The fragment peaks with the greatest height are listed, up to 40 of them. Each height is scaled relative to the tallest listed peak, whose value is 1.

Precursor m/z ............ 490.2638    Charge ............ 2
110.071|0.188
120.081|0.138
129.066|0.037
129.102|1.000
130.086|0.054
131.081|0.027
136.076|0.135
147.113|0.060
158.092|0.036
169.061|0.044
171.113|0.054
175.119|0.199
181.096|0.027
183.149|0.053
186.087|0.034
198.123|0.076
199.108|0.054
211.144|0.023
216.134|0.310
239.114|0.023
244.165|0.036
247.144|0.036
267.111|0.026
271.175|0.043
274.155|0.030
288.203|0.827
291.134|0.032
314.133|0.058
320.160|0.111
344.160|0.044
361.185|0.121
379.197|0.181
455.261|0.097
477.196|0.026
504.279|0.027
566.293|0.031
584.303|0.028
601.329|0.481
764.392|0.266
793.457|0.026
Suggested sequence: SKYPTDIR
Estimated confidence: firm, 98%
Alternatives: none
Identified fragments: y1 at 175.119, y2 at 288.203, y4 at 504.279, y5 at 601.329, y6 at 764.392, b2 at 216.134, b3 at 379.197, y1-NH3 at 158.092, y2-NH3 at 271.175, y5-NH3 at 584.303, b2-H2O at 198.123, b2-NH3 at 199.108, b3-H2O at 361.185, int PTD at 314.133, int YPTD at 477.196, immonium Y at 136.076

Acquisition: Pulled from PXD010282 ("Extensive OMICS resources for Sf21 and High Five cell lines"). Organisms in this study: Spodoptera frugiperda and Trichoplusia ni. Conditions of this sample: strain: Sf21; material: cells; extract: tryptic peptides, high pH reversed-phase prefractionated; method: MaxQuant Andromeda peak list, HCD FTMS. The proteins were cleaved with trypsin. The peak lists were processed by MaxQuant, which moves fragments of known charge to their 1+ m/z.